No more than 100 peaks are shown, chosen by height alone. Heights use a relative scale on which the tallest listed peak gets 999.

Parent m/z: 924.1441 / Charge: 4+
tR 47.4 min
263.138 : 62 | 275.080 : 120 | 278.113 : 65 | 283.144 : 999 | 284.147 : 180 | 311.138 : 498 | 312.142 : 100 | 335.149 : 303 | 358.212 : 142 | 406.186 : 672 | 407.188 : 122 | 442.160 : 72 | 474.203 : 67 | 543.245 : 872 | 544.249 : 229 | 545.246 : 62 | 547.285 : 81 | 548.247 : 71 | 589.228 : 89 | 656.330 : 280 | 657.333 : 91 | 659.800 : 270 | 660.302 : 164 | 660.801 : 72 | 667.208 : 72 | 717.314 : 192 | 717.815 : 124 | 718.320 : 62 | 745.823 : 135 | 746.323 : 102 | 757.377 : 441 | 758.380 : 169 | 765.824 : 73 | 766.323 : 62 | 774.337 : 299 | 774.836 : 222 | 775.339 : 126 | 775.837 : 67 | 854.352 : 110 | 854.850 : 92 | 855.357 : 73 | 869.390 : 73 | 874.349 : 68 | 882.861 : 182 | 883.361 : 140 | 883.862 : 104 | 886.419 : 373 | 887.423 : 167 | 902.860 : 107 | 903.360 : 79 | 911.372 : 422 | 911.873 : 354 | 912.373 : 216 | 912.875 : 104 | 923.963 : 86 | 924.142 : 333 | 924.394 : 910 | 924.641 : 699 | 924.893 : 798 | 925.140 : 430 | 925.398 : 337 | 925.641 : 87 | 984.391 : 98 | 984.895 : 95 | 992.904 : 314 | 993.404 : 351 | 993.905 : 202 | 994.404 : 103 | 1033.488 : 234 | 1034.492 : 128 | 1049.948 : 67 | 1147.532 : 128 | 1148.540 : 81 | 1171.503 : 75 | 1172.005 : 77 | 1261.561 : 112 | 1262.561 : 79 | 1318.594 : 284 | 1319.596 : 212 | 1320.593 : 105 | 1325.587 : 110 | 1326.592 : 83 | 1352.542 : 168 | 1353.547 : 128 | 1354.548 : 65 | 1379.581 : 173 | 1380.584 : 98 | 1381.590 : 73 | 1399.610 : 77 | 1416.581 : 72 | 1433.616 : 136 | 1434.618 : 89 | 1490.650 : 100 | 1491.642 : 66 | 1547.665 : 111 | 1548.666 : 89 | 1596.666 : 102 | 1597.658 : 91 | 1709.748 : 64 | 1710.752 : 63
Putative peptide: FYYDSETGKC(cam)TPFIYGGC(cam)GGN(deam)GNNFETLHAC(cam)R
Estimated confidence: 0.99
Modified residues: carbamidomethylation on C10, carbamidomethylation on C18, deamidation on N21 and carbamidomethylation on C31
Monoisotopic mass: 3692.5395 Da
Precursor mass error: +2.1 ppm
Explained intensity: 89%
Bonds covered: 22 of 31
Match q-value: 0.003
Residues the ladder does not order: F1-Y2, S5-T11, P12-F13, C31-R32
Labelled peaks:
ion	m/z
y2	335.15
y3	406.19
y4	543.25
y5	656.33
y6	757.38
y7	886.42
y8	1033.49
y9	1147.53
y10	1261.56
y11	1318.59
y11^2+	659.80
y12	1433.62
y12^2+	717.31
y13	1490.65
y13^2+	745.82
y14	1547.67
y14^2+	774.34
y15^2+	854.35
y16^2+	882.86
y17^2+	911.37
y18^2+	992.90
y21^2+	1171.50
b2	311.14
b3	474.20
b4	589.23
b11	1352.54
b13	1596.67
b14	1709.75
y7-NH3	869.39
y14-NH3^2+	765.82
y16-NH3^2+	874.35
y17-NH3^2+	902.86
y18-NH3^2+	984.39
a2	283.14
prec^4+	924.14
GGC(cam) internal	275.08
YGG internal	278.11
PFI internal	358.21
YYD internal	442.16
a2 isotope	284.15
b2 isotope	312.14
y3 isotope	407.19
y4 isotope	544.25
y5 isotope	657.33
y11^2+ isotope	660.30
y11^2+ 2nd isotope	660.80
y12^2+ isotope	717.82
y12^2+ 2nd isotope	718.32
y13^2+ isotope	746.32
y6 isotope	758.38
y14-NH3^2+ isotope	766.32
y14^2+ isotope	774.84
y14^2+ 2nd isotope	775.34
y14^2+ 3rd isotope	775.84
y15^2+ isotope	854.85
y15^2+ 2nd isotope	855.36
y16^2+ isotope	883.36
y16^2+ 2nd isotope	883.86
y7 isotope	887.42
y17-NH3^2+ isotope	903.36
y17^2+ isotope	911.87
y17^2+ 2nd isotope	912.37
y17^2+ 3rd isotope	912.88
prec^4+ isotope	924.39
prec^4+ 2nd isotope	924.64
prec^4+ 3rd isotope	924.89
y18-NH3^2+ isotope	984.90
y18^2+ isotope	993.40
y18^2+ 2nd isotope	993.91
y18^2+ 3rd isotope	994.40
y8 isotope	1034.49
y9 isotope	1148.54
y21^2+ isotope	1172.01
y10 isotope	1262.56
y11 isotope	1319.60
y11 2nd isotope	1320.59
b11 isotope	1353.55
b11 2nd isotope	1354.55
y12 isotope	1434.62
y13 isotope	1491.64
y14 isotope	1548.67
b13 isotope	1597.66
b14 isotope	1710.75

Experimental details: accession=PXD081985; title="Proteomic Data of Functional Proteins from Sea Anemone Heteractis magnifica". Proteins of the sea anemone Heteractis magnifica tentacle and column were profiled by integrating transcriptome and shotgun proteomics to catalogue venom and functional protein families. This deposit holds tissue proteome runs; the tissues were compared descriptively. Sample details: organism: Heteractis magnifica; material: tentacle tissue. The sample was digested using trypsin. Note that the data were acquired on Q Exactive with HCD fragmentation.